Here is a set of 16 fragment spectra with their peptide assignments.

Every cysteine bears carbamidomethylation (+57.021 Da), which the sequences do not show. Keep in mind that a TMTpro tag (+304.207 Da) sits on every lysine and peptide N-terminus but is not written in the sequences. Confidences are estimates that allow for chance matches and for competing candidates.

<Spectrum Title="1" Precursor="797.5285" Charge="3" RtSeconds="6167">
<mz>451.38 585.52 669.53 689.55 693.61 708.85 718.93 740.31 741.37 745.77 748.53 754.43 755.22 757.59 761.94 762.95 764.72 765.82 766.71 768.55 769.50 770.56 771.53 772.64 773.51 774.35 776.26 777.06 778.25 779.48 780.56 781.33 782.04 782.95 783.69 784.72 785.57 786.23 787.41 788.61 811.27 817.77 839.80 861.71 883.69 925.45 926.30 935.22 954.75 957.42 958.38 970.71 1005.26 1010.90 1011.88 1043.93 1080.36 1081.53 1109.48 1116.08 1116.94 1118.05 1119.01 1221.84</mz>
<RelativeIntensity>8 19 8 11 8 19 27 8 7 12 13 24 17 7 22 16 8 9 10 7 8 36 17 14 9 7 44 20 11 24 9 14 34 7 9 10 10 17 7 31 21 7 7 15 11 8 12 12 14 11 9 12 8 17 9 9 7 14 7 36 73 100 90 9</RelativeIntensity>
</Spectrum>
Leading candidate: KKPGLAITFAK - secure, 99%
Elemental formula: C88[13C]28H196N18[15N]8O25 | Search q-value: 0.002 | Order not fixed by the main ion series: K1-K2, P3-L5
Annotated peaks: 451.38 is y1; 585.52 is b2^2+; 669.53 is y3; 718.93 is b5^2+; 754.43 is b6^2+; 770.56 is y4; 771.53 is y4 isotope; 811.27 is b7^2+; 861.71 is b8^2+; 883.69 is y5; 926.30 is b9-H2O^2+; 935.22 is b9^2+; 954.75 is y6; 970.71 is b10^2+; 1221.84 is y9

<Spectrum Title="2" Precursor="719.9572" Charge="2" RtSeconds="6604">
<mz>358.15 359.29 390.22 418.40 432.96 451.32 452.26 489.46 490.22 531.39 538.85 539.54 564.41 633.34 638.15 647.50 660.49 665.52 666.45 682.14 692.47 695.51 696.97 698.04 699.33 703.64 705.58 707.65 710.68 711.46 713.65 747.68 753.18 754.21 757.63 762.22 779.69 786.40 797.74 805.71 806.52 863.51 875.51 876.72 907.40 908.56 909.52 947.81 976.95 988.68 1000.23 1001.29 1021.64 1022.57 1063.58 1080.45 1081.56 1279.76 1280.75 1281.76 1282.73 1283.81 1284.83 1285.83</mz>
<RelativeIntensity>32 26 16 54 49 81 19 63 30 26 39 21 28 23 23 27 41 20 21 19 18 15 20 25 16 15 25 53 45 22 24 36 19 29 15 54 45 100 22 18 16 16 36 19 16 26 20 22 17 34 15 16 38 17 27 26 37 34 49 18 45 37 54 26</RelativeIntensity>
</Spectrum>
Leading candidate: LLESQIK - secure, 99%
Elemental formula: C53[13C]14H117N11[15N]4O18 | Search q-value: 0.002 | Order not fixed by the main ion series: none
Annotated peaks: 390.22 is a1 or y4^2+; 418.40 is b1; 451.32 is y1; 452.26 is y1 isotope; 531.39 is b2; 564.41 is y2; 660.49 is b3; 692.47 is y3; 710.68 is p-H2O^2+; 747.68 is b4; 779.69 is y4; 875.51 is b5; 908.56 is y5; 988.68 is b6; 1021.64 is y6; 1022.57 is y6 isotope

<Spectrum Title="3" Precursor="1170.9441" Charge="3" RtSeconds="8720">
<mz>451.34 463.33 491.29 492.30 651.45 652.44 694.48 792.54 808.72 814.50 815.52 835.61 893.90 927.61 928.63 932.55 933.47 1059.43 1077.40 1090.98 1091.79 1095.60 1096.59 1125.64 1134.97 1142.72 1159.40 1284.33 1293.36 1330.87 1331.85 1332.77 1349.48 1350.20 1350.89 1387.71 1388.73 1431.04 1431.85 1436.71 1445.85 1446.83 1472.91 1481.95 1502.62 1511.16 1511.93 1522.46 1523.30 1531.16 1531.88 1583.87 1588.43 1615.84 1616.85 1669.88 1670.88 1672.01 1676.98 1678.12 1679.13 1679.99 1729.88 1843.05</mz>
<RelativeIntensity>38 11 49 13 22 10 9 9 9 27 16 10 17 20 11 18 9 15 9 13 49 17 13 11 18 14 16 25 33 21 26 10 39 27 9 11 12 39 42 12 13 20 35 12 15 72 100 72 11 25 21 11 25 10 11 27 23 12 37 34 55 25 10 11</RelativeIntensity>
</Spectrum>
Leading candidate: WPGSSLYYEVEILSHDSTSQLYTVK - secure, 99%
Elemental formula: C149[13C]14H246N32[15N]4O49 | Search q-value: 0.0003 | Order not fixed by the main ion series: P2-L6, Y8-E9, V10-E11, S14-H15, S19-Q20, T23-V24
Annotated peaks: 451.34 is y1; 463.33 is a1; 491.29 is b1; 492.30 is b1 isotope; 651.45 is y3; 652.44 is y3 isotope; 694.48 is b9^2+; 814.50 is y4; 815.52 is y4 isotope; 835.61 is y12^2+; 927.61 is y5; 928.63 is y5 isotope; 932.55 is b6; 933.47 is b6 isotope; 1090.98 is b16^2+; 1095.60 is b7; 1096.59 is b7 isotope; 1125.64 is y7-NH3 or b17-H2O^2+; 1134.97 is b17^2+; 1142.72 is y7; 1330.87 is y9; 1349.48 is b21^2+; 1387.71 is b9; 1388.73 is b9 isotope; 1431.04 is b22^2+; 1445.85 is y10; 1511.16 is y24^2+; 1531.16 is b24^2+; 1615.84 is b11; 1616.85 is b11 isotope; 1669.88 is y12; 1670.88 is y12 isotope

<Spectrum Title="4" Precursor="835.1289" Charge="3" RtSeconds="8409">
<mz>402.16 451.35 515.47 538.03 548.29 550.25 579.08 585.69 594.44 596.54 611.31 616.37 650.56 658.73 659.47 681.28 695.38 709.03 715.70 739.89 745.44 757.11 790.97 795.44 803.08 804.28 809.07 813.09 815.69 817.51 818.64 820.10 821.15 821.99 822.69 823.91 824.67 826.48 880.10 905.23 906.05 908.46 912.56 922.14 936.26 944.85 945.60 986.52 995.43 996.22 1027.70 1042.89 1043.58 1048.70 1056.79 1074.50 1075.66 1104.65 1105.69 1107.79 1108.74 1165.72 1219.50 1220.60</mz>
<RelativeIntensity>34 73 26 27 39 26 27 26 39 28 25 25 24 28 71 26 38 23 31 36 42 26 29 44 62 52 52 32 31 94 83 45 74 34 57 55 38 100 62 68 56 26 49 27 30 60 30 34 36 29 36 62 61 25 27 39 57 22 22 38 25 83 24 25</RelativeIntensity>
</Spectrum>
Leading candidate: VAVLEEELELSNQETLNLR - probable, 90%
Elemental formula: C102[13C]7H184N26[15N]2O38 | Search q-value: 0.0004 | Order not fixed by the main ion series: V1-E6, E7-E9, S11-Q13, N17-R19
Annotated peaks: 402.16 is y3; 515.47 is y4; 538.03 is y9^2+; 594.44 is y10^2+; 616.37 is y5; 658.73 is y11^2+ or b9^2+; 715.70 is b10^2+ or y12^2+; 745.44 is y6; 880.10 is b13^2+; 944.85 is b14^2+; 945.60 is b6; 995.43 is b15^2+; 1074.50 is y9 or b7

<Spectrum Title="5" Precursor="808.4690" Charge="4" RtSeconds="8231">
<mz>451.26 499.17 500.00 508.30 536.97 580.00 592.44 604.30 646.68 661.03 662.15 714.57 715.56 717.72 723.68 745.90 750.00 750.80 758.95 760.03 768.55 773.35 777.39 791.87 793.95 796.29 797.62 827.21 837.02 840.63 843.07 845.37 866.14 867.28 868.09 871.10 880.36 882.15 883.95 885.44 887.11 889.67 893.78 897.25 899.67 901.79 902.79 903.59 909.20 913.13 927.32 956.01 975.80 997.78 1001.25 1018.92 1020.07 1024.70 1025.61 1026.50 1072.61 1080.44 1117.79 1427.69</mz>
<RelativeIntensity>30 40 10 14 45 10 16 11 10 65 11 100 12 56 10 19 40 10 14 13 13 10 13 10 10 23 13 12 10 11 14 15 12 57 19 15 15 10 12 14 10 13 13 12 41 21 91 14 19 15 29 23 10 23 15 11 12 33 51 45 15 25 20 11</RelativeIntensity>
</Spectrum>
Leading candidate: FLKPLLIGELAPEEPSQDHGK - secure, 99%
Elemental formula: C130[13C]21H243N29[15N]6O41 | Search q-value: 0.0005 | Order not fixed by the main ion series: F1-K3, P4-L6, E9-L10, P12-E14, P15-H19
Annotated peaks: 451.26 is y1; 499.17 is b3^2+; 508.30 is y2; 536.97 is y7^2+; 661.03 is b6^2+; 714.57 is y10^2+; 717.72 is b7^2+; 750.00 is y11^2+; 867.28 is b10^2+; 871.10 is y13^2+; 893.78 is b11-H2O^2+; 899.67 is y14^2+; 902.79 is b11^2+; 956.01 is y15^2+; 997.78 is b3; 1072.61 is y7; 1080.44 is b14^2+; 1117.79 is y18^2+; 1427.69 is y10

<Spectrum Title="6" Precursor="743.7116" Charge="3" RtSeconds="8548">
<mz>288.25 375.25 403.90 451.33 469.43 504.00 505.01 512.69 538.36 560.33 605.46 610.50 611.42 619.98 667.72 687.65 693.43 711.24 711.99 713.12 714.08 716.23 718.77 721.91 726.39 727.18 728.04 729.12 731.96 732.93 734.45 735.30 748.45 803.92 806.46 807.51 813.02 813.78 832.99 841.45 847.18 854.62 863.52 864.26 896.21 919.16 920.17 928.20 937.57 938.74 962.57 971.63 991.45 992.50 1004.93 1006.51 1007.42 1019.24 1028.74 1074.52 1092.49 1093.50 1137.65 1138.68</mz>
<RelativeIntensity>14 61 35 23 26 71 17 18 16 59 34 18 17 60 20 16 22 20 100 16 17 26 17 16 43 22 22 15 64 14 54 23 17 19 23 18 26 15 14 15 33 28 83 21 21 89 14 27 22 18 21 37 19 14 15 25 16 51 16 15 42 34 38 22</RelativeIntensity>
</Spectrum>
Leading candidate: MEQLMSITQEETESLR - secure, 99%
Elemental formula: C86[13C]7H158N22[15N]2O34S2 | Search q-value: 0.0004 | Order not fixed by the main ion series: M1-E2, S6-I7, Q9-E10, T12-E13, L15-R16
Annotated peaks: 288.25 is y2; 375.25 is y3; 605.46 is y5; 619.98 is b8^2+; 693.43 is b3; 734.45 is y6; 735.30 is y6 isotope; 748.45 is b10^2+; 806.46 is b4; 813.02 is b11^2+; 832.99 is y14^2+; 854.62 is b12-H2O^2+; 863.52 is y7 or b12^2+; 919.16 is b13-H2O^2+; 928.20 is b13^2+; 937.57 is b5; 962.57 is b14-H2O^2+; 971.63 is b14^2+; 991.45 is y8; 992.50 is y8 isotope; 1006.51 is b6-H2O; 1007.42 is b6-H2O isotope; 1019.24 is b15-H2O^2+; 1092.49 is y9; 1093.50 is y9 isotope; 1137.65 is b7; 1138.68 is b7 isotope

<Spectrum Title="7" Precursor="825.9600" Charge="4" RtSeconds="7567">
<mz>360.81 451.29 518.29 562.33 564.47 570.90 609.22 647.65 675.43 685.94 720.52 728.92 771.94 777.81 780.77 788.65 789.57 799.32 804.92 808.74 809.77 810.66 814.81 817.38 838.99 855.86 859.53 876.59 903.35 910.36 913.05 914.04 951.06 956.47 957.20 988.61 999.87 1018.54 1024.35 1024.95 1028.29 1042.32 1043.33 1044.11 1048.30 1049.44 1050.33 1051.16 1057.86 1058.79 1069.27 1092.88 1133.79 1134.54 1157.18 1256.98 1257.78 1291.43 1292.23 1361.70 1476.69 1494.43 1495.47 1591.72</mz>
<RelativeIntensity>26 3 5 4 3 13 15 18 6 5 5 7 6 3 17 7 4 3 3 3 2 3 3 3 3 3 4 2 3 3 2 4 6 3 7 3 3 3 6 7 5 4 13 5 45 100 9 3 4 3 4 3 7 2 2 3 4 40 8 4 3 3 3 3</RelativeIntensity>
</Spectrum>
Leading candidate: EQLLAEEEDDDLKEVTDLRK - secure, 99%
Elemental formula: C124[13C]21H241N29[15N]6O50 | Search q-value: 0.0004 | Order not fixed by the main ion series: E1-Q2, L12-K13, V15-D17, L18-R19
Annotated peaks: 360.81 is y3^2+; 451.29 is y1; 562.33 is b2; 609.22 is y10^3+; 647.65 is y11^3+; 675.43 is b3; 720.52 is y3; 788.65 is b4; 789.57 is b4 isotope; 859.53 is b5; 913.05 is y10^2+; 988.61 is b6; 1028.29 is y12^2+; 1069.27 is b13^2+; 1092.88 is y13^2+; 1133.79 is b14^2+; 1157.18 is y14^2+; 1291.43 is b17^2+; 1361.70 is b9; 1476.69 is b10; 1591.72 is b11

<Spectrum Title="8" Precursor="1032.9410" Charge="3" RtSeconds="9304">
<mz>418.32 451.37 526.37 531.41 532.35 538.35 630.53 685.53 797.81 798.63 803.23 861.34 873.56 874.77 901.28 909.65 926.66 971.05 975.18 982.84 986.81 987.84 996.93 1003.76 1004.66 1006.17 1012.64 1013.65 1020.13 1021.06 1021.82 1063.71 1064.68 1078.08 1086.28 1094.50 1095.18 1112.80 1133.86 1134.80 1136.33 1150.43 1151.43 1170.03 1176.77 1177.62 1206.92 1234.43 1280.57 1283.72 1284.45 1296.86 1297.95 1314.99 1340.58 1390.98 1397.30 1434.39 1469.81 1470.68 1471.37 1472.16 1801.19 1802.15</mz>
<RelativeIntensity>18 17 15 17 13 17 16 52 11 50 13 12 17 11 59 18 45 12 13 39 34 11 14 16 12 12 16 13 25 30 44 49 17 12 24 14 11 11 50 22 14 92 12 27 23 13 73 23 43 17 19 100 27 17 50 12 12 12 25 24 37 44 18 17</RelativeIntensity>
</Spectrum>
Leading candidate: IIVENLFYPVTLDVLHQIFSK - secure, 99%
Elemental formula: C136[13C]14H236N28[15N]4O37 | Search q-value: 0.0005 | Order not fixed by the main ion series: P9-V10, D13-V14
Annotated peaks: 418.32 is b1; 451.37 is y1; 531.41 is b2; 538.35 is y2; 630.53 is b3; 685.53 is y3; 797.81 is b11^2+; 798.63 is y4; 803.23 is y11^2+; 873.56 is b5; 901.28 is y13^2+; 909.65 is y5-NH3; 926.66 is y5; 982.84 is y14^2+; 986.81 is b6; 987.84 is b6 isotope; 1063.71 is y6; 1064.68 is y6 isotope; 1086.28 is b16^2+; 1112.80 is y16^2+; 1133.86 is b7; 1134.80 is b7 isotope; 1150.43 is b17^2+; 1170.03 is y17^2+; 1176.77 is y7; 1177.62 is y7 isotope; 1206.92 is b18^2+; 1234.43 is y18^2+; 1280.57 is b19^2+; 1283.72 is y19^2+; 1296.86 is b8; 1297.95 is b8 isotope; 1314.99 is b20-H2O^2+; 1340.58 is y20^2+; 1390.98 is y9; 1801.19 is y13; 1802.15 is y13 isotope

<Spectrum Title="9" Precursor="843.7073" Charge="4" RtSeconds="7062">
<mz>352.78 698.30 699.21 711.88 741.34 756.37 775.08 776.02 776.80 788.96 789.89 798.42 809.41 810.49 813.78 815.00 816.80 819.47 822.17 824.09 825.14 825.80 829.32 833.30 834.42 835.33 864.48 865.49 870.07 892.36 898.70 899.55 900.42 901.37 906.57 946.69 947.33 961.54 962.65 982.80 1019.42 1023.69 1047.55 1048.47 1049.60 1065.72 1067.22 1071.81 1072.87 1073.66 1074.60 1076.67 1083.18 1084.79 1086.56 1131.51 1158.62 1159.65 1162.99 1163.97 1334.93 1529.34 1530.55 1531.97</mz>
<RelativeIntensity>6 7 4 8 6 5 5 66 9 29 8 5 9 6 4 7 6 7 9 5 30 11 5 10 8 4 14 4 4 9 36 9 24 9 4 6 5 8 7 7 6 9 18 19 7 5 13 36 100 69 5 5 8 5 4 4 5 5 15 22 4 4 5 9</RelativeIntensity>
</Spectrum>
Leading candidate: TEYMAFPKPFESSSSIGAEKPR - secure, 99%
Elemental formula: C134[13C]21H242N30[15N]6O44S | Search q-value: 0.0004 | Order not fixed by the main ion series: T1-E2, P7-K8, P9-E11, S12-I16, G17-A18, K20-R22
Annotated peaks: 352.78 is y3^2+; 698.30 is b3; 711.88 is y11^2+; 776.02 is y16^3+; 788.96 is b8^2+; 825.14 is y17^3+; 829.32 is b4; 833.30 is y4; 892.36 is y19^3+; 898.70 is y14^2+; 900.42 is b5; 901.37 is b5 isotope; 946.69 is y20^3+; 961.54 is y6; 1047.55 is b6; 1162.99 is y16^2+; 1334.93 is b19^2+

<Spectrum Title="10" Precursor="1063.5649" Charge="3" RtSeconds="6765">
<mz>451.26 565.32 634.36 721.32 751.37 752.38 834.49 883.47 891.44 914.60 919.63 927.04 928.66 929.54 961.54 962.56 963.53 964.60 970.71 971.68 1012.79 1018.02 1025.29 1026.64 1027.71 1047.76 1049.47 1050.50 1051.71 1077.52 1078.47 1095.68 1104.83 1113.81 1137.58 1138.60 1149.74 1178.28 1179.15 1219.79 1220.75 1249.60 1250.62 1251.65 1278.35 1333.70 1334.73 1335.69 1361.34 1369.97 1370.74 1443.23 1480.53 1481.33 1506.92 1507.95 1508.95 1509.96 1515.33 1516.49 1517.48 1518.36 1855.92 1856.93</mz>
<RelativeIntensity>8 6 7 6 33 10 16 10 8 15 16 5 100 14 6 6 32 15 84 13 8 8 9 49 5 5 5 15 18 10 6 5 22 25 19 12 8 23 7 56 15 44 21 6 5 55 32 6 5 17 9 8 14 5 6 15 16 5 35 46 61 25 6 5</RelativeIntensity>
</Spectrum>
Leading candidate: SNQSLGWGDSSKPVSSPDWNK - secure, 99%
Elemental formula: C122[13C]21H221N31[15N]6O44 | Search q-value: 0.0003 | Order not fixed by the main ion series: S1-Q3, G8-D9, P13-V14, P17-D18
Annotated peaks: 451.26 is y1; 565.32 is y2; 634.36 is b3; 721.32 is b4; 751.37 is y3; 752.38 is y3 isotope; 834.49 is b5; 883.47 is y10^2+; 891.44 is b6; 919.63 is b12-H2O^2+; 927.04 is y11^2+; 928.66 is b12^2+; 961.54 is y12-H2O^2+; 963.53 is y5; 964.60 is y5 isotope; 970.71 is y12^2+; 1026.64 is b14^2+; 1047.76 is y14-H2O^2+; 1049.47 is a7; 1050.50 is y6; 1077.52 is b7; 1078.47 is b7 isotope; 1104.83 is b16-H2O^2+; 1113.81 is b16^2+; 1137.58 is y7; 1138.60 is y7 isotope; 1149.74 is y15^2+; 1178.28 is y16^2+; 1219.79 is b18^2+; 1249.60 is b9; 1250.62 is b9 isotope; 1278.35 is y18^2+; 1333.70 is y9; 1334.73 is y9 isotope; 1369.97 is b20^2+; 1855.92 is b12; 1856.93 is b12 isotope

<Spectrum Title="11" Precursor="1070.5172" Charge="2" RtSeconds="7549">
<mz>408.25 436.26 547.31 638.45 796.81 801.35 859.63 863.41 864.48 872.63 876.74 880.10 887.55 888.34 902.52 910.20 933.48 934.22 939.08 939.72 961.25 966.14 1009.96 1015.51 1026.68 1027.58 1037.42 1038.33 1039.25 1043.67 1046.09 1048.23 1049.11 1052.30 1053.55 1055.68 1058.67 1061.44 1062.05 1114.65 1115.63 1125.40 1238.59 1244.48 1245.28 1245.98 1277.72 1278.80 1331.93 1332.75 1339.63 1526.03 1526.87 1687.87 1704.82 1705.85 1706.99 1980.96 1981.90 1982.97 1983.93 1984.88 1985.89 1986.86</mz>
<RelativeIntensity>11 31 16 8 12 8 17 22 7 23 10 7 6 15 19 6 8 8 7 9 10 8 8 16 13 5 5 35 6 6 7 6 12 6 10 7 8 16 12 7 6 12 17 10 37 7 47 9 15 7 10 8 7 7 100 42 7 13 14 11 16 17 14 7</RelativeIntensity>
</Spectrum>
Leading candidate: MPSQDYVLTYNYEGR - secure, 99%
Elemental formula: C89[13C]7H143N21[15N]2O30S | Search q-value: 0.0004 | Order not fixed by the main ion series: P2-D5, N11-R15
Annotated peaks: 408.25 is a1; 436.26 is b1; 638.45 is y5; 801.35 is y6; 863.41 is b5; 864.48 is b5 isotope; 902.52 is y7; 1015.51 is y8; 1026.68 is b6; 1027.58 is b6 isotope; 1061.44 is p-H2O^2+; 1114.65 is y9; 1115.63 is y9 isotope; 1125.40 is b7; 1238.59 is b8; 1277.72 is y10; 1278.80 is y10 isotope; 1339.63 is b9; 1687.87 is y14-NH3; 1704.82 is y14; 1705.85 is y14 isotope

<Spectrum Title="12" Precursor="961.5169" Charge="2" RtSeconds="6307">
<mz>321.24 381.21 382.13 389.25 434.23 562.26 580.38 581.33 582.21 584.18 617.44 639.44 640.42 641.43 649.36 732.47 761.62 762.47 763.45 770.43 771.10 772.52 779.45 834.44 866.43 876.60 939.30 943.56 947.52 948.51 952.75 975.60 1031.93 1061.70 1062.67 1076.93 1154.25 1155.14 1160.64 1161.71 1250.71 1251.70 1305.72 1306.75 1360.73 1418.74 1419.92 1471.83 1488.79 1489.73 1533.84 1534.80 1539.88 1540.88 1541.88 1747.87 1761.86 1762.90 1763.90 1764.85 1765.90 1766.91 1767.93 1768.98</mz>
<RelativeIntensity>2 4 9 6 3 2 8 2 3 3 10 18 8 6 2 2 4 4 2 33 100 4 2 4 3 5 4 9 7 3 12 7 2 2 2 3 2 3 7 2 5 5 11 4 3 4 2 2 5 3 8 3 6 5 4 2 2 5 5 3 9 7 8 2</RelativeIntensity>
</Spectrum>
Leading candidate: EQSLNVSQDLDTIR - secure, 99%
Elemental formula: C74[13C]7H137N21[15N]2O30 | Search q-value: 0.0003 | Order not fixed by the main ion series: T12-I13
Annotated peaks: 389.25 is y3; 434.23 is b1; 562.26 is b2; 617.44 is y5; 649.36 is b3; 732.47 is y6; 762.47 is b4; 763.45 is b4 isotope; 876.60 is b5; 952.75 is p-H2O^2+; 975.60 is b6; 1062.67 is b7; 1160.64 is y10; 1161.71 is y10 isotope; 1305.72 is b9; 1306.75 is b9 isotope; 1360.73 is y12; 1418.74 is b10; 1419.92 is b10 isotope; 1471.83 is y13-NH3; 1488.79 is y13; 1489.73 is y13 isotope; 1533.84 is b11; 1534.80 is b11 isotope; 1747.87 is b13

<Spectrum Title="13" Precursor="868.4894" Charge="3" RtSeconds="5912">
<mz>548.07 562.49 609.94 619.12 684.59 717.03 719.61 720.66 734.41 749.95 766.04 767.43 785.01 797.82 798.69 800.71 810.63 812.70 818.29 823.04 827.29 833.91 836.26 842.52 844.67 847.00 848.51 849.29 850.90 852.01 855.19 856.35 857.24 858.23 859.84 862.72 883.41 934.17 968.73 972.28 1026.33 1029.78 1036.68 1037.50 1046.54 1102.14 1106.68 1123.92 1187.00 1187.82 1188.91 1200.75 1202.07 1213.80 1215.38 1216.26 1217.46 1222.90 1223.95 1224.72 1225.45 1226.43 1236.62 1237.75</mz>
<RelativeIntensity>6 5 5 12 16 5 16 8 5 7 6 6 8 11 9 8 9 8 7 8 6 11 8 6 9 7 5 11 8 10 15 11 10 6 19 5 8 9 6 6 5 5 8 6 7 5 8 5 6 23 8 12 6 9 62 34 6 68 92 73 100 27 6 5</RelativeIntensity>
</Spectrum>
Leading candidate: KAVESLMAANEEKDR - secure, 99%
Elemental formula: C93[13C]21H194N24[15N]6O35S | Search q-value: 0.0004 | Order not fixed by the main ion series: A2-V3, S5-N10, E11-D14
Annotated peaks: 619.12 is y8^2+ or b6^2+; 684.59 is y9^2+ or b7^2+; 810.63 is b14^3+; 812.70 is b10^2+; 849.29 is y12^2+; 934.17 is y14^2+; 1036.68 is b4; 1037.50 is b4 isotope; 1106.68 is b5-NH3; 1215.38 is b14^2+

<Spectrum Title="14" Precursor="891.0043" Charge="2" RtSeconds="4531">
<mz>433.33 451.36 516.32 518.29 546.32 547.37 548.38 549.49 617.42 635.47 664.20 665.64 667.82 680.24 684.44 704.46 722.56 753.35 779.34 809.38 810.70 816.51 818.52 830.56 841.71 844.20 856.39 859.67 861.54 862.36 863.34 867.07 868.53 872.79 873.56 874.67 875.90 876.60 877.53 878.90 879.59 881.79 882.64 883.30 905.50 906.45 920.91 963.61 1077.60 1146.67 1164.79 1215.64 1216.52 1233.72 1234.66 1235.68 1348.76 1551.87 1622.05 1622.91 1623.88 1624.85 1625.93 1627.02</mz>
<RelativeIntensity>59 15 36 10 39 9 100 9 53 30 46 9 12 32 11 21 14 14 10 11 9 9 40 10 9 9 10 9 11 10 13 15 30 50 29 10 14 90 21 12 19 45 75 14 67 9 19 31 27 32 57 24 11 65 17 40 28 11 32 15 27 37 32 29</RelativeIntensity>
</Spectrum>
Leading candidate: QIASNSPGSSPK - secure, 99%
Elemental formula: C64[13C]14H131N17[15N]4O25 | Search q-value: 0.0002 | Order not fixed by the main ion series: P7-G8
Annotated peaks: 433.33 is b1; 451.36 is y1; 518.29 is a2; 546.32 is b2; 547.37 is b2 isotope; 548.38 is y2; 549.49 is y2 isotope; 617.42 is b3; 635.47 is y3; 704.46 is b4; 722.56 is y4; 818.52 is b5; 876.60 is y6; 877.53 is y6 isotope; 881.79 is p-H2O^2+; 905.50 is b6; 906.45 is b6 isotope; 963.61 is y7; 1077.60 is y8; 1146.67 is b9; 1164.79 is y9; 1215.64 is b10-H2O; 1216.52 is b10-H2O isotope; 1233.72 is b10; 1234.66 is b10 isotope; 1235.68 is y10; 1348.76 is y11

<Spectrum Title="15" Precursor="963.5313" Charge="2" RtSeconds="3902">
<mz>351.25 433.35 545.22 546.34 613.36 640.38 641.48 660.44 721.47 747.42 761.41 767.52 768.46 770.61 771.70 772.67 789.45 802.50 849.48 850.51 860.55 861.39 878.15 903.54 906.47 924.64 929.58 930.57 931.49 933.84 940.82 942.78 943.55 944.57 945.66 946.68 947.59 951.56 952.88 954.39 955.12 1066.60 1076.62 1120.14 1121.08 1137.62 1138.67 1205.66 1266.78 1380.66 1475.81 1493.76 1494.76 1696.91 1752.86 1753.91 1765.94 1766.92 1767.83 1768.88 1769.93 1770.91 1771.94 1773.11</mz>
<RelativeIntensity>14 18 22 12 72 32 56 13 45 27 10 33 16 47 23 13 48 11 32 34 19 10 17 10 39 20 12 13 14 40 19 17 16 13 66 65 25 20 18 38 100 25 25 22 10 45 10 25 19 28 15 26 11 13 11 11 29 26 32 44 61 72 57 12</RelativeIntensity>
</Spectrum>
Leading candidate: QLNEASEENRK - secure, 99%
Elemental formula: C68[13C]14H138N20[15N]4O28 | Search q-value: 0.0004 | Order not fixed by the main ion series: S6-E7, N9-K11
Annotated peaks: 433.35 is b1 or y1-H2O; 546.34 is b2; 660.44 is b3; 721.47 is y3; 747.42 is y10^2+; 761.41 is a4; 789.45 is b4; 850.51 is y4; 860.55 is b5; 861.39 is b5 isotope; 929.58 is b6-H2O; 930.57 is b6-NH3; 954.39 is p-H2O^2+; 1066.60 is y6; 1076.62 is b7; 1137.62 is y7; 1138.67 is y7 isotope; 1205.66 is b8; 1266.78 is y8; 1380.66 is y9; 1475.81 is b10 or y10-H2O; 1493.76 is y10; 1494.76 is y10 isotope

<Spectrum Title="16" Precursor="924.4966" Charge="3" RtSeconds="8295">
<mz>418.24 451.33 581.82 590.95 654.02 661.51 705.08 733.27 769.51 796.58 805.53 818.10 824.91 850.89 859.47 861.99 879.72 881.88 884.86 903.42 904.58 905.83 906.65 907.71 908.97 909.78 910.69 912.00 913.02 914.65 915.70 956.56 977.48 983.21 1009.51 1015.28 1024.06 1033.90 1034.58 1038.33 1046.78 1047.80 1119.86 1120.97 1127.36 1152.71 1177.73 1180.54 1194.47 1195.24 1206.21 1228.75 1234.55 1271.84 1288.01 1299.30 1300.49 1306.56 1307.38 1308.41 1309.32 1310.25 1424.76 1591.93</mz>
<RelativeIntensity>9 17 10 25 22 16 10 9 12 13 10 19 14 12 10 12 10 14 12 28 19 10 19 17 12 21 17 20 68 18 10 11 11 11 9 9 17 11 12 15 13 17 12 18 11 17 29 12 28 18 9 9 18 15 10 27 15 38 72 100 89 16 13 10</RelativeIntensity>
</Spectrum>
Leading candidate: LTWLEASEIEDEEEKVSR - secure, 99%
Elemental formula: C109[13C]14H197N25[15N]4O42 | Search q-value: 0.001 | Order not fixed by the main ion series: A6-E8, E10-D11, E12-K15, V16-S17
Annotated peaks: 418.24 is b1; 590.95 is y7^2+; 769.51 is y10^2+; 796.58 is b11^2+; 913.02 is y13^2+; 977.48 is y14^2+; 1033.90 is y15^2+; 1127.36 is y16^2+; 1177.73 is y17^2+; 1180.54 is y7; 1206.21 is b15^2+; 1234.55 is b8; 1299.30 is b17^2+; 1424.76 is y9; 1591.93 is b11

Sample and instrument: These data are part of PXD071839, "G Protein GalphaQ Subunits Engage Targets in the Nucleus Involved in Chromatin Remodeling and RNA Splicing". Sample organism: Homo sapiens. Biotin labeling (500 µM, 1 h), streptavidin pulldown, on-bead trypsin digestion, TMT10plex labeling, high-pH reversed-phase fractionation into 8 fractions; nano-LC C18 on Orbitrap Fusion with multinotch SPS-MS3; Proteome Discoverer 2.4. Recorded for this sample: strain: HEK293A; material: cells; extract: streptavidin pulldown of biotinylated proteins; multiplexed conditions: Galphaq(Q209L)-TurboID, Galphaq(wild type)-TurboID, TurboID-CaaX control. Digested with trypsin. Spectra were acquired by CID fragmentation; the instrument was Orbitrap Fusion. MS2 resolution: low (0.5 m/z tolerance).